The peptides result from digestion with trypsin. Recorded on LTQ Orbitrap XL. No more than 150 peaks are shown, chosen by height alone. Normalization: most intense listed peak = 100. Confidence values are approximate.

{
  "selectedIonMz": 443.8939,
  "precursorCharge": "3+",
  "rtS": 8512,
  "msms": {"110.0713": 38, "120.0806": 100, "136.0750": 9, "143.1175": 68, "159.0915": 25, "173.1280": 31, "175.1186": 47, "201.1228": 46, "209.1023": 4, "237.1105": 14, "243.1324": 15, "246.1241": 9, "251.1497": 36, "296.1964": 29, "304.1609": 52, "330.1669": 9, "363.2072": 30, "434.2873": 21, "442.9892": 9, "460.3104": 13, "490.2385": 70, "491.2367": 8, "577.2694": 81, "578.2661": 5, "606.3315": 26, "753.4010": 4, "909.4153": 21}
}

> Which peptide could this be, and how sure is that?
GLLHAGGFSWER 0.99

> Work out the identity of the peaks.
120.0806 = imm(F), 577.2694 = y(4), 490.2385 = y(3), 143.1175 = a(2), 304.1609 = y(2), 175.1186 = y(1), 110.0713 = imm(H), 251.1497 = int(LH), 606.3315 = b(7), 159.0915 = imm(W), 909.4153 = y(8), 237.1105 = y(3)-NH3++, 753.4010 = b(8), 209.1023 = int(HA)